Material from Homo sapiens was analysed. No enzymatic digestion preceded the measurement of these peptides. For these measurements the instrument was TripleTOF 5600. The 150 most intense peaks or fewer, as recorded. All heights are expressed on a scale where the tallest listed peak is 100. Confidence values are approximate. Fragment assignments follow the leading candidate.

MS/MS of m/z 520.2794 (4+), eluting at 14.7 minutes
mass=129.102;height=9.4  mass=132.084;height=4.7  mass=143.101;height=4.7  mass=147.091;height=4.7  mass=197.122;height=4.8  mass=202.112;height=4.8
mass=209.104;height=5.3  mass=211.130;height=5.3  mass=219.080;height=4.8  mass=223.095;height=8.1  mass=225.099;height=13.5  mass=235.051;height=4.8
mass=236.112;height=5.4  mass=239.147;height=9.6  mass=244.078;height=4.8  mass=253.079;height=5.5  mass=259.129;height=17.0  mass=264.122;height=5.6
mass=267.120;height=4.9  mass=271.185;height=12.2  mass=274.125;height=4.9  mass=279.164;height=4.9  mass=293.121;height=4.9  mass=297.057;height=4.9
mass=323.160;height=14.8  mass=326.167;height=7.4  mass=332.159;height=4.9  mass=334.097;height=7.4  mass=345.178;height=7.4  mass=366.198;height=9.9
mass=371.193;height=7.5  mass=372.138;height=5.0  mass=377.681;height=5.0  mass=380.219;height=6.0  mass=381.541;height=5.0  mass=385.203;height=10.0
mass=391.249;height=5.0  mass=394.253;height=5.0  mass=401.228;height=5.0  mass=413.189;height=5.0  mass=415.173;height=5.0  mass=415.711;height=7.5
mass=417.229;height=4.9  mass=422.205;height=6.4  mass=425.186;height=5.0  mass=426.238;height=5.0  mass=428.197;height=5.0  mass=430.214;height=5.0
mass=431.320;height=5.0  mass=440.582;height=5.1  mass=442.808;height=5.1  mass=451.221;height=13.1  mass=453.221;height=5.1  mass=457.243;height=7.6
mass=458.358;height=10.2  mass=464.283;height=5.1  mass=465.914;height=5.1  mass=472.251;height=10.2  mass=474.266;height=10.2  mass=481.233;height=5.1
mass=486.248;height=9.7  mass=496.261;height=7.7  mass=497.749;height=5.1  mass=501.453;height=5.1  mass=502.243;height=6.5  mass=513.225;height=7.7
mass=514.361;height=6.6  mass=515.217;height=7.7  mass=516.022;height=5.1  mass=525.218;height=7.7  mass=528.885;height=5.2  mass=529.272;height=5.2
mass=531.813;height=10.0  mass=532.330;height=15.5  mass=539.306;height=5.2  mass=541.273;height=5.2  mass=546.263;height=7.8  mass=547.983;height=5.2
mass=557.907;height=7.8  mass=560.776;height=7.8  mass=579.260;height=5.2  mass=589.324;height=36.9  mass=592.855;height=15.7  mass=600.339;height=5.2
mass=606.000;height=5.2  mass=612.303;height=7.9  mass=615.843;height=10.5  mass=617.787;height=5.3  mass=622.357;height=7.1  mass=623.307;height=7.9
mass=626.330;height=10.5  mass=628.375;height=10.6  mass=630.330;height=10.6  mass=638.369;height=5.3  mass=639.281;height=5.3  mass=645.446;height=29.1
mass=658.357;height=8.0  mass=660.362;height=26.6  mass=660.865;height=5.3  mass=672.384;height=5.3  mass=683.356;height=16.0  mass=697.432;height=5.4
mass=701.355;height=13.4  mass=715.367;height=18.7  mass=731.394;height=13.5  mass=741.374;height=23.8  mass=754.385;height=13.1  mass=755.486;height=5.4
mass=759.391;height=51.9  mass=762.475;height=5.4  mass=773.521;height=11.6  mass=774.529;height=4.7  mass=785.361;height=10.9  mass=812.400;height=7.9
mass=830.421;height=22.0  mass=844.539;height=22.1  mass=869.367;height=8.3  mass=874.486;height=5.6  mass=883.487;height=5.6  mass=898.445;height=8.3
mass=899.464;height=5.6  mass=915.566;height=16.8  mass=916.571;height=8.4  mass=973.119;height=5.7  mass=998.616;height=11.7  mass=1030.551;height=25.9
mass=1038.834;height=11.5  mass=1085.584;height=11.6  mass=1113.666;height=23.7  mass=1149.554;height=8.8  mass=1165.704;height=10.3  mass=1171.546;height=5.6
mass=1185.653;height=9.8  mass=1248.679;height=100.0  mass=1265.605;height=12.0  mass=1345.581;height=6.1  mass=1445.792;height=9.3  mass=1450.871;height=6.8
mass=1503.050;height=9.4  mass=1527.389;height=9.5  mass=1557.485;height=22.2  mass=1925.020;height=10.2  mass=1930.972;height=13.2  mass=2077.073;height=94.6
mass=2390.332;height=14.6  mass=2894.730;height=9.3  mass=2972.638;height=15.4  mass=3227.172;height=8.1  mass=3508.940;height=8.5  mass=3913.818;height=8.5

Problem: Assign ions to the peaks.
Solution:
431.320,y_3 +KRK
645.446,y_5 +IT
773.521,y_6 +Q
844.539,y_7 +A
915.566,y_8 +A
531.813,y_9++ +M[Oxidation]
589.324,y_10++ +D
1248.679,y_11 +A
660.362,y_12++ +A
440.582,y_12+++
474.266,y_13+++ +T
472.251,b_4
658.357,b_5 +W
759.391,b_6 +T
830.421,b_7 +A
415.711,b_7++
451.221,b_8++ +A
617.787,b_11++ +DM[Oxidation]A
129.102,y_1-H2O
514.361,y_4-H2O
755.486,y_6-H2O
998.616,y_9-CH4SO
615.843,y_11-H2O++
741.374,b_6-H2O
371.193,b_6-H2O++
812.400,b_7-H2O
630.330,a_5
731.394,a_6
516.022,parent-NH3++++
430.214,internal WTAA
660.865,y_12++ isotope
774.529,y_6 isotope
916.571,y_8 isotope

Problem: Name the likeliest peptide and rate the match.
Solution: DLRSWTAADM[Oxidation]AAQITKRK
Confidence: high

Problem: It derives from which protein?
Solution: HLA class I histocompatibility antigen, A alpha chain (HLA-A, P04439), residues 153 to 170; number of other genes with the same peptide: 1.

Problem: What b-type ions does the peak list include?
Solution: b4, b5, b6, b7, b8 and b11.